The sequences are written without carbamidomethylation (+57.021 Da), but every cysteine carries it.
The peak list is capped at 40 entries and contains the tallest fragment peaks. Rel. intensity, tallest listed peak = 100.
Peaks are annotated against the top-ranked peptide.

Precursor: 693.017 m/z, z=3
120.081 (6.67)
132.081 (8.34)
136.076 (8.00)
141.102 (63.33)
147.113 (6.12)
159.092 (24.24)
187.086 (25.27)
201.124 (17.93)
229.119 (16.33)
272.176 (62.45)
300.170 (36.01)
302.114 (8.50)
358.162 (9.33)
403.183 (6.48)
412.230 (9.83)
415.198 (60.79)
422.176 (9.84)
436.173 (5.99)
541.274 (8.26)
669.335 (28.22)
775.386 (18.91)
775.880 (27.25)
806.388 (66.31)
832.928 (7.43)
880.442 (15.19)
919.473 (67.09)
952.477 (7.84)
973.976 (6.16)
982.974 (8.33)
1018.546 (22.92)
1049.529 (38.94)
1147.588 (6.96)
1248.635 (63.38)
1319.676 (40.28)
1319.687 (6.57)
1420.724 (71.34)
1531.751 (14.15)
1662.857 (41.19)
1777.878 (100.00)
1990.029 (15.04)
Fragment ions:
- 147.113: y1
- 159.092: imm. W
- 201.124: y2-17
- 229.119: internal DL
- 272.176: a2
- 300.170: b2
- 302.114: internal WD
- 358.162: internal DLE
- 403.183: internal ETAT
- 412.230: y4
- 415.198: b3
- 541.274: y5
- 669.335: y6
- 775.386: y14^2
- 806.388: y7
- 880.442: y16-18^2
- 919.473: y8
- 973.976: y17-17^2
- 1018.546: y9
- 1147.588: y10
- 1248.635: y11
- 1319.676: y12
- 1420.724: y13
- 1531.751: y14-18
- 1662.857: y15
- 1777.878: y16
Candidate peptides:
  LWDLETATEVLHQEGHAK (99%)
PTMs: none; Elemental formula: C92H141N25O30; Monoisotopic mass: 2076.0276 Da; Cleavages seen: 14 of 17; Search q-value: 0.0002; Measured neutral mass: 2076.029 Da; Order taken from the database: L1-W2, G15-A17

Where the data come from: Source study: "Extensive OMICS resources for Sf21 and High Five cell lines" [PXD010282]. The study covers Spodoptera frugiperda and Trichoplusia ni. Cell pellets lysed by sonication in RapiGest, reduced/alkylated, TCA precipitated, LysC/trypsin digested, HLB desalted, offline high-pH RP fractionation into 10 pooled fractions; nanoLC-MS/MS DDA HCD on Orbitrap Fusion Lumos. Experimental condition: strain: High Five; material: cells; extract: tryptic peptides, high pH reversed-phase prefractionated; method: MaxQuant Andromeda peak list, HCD FTMS. Digest: trypsin. Where isotope peaks gave a fragment's charge, it was converted to its singly charged m/z.